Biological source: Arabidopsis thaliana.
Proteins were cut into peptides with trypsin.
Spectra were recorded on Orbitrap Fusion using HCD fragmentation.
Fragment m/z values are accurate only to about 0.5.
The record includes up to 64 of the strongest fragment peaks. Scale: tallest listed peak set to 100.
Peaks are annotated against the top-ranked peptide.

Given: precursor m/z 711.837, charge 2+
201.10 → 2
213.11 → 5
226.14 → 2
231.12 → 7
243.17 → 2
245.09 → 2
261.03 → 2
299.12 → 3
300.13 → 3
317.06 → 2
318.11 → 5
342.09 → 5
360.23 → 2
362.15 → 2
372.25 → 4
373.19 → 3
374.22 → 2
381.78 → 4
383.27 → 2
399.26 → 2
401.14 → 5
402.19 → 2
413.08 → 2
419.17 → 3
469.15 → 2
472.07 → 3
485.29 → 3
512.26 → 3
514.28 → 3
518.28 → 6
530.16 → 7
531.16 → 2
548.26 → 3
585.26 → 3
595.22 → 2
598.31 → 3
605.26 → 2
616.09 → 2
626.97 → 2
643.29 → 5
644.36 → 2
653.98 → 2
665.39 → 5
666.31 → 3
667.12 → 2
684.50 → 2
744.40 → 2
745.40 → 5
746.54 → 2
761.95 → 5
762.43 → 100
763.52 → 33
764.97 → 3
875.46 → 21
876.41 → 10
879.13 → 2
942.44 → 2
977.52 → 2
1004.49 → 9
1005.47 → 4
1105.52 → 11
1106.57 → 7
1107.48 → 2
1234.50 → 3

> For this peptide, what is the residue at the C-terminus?
R = arginine.

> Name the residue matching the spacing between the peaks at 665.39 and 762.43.
The peaks are 97.04 apart, matching proline (P) with residue mass 97.05.

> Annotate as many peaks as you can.
374.22 -> y(3); 518.28 -> y(5); 665.39 -> y(6); 762.43 -> y(7); 381.78 -> y(7) 2+; 875.46 -> y(8); 1004.49 -> y(9); 1105.52 -> y(10); 318.11 -> b(3); 419.17 -> b(4); 548.26 -> b(5); 744.40 -> y(7)-H2O; 745.40 -> y(7)-NH3; 300.13 -> b(3)-H2O; 401.14 -> b(4)-H2O; 530.16 -> b(5)-H2O; 643.29 -> b(6)-H2O; 644.36 -> b(6)-H2O iso1; 666.31 -> y(6) iso1; 746.54 -> y(7)-NH3 iso1; 763.52 -> y(7) iso1; 876.41 -> y(8) iso1; 1005.47 -> y(9) iso1; 1106.57 -> y(10) iso1

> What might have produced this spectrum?
GMETELPFGSAQR - near certain, 99%

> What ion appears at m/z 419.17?
The peak at m/z 419.17 is the ion b(4), which here means the first 4 residues (GMET), charge 1+.

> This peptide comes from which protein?
Protein TIC 214 (TIC214, P56785), residues 890 to 902.

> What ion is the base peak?
At m/z 762.43: y(7), corresponding to the last 7 residues (PFGSAQR), charge 1+.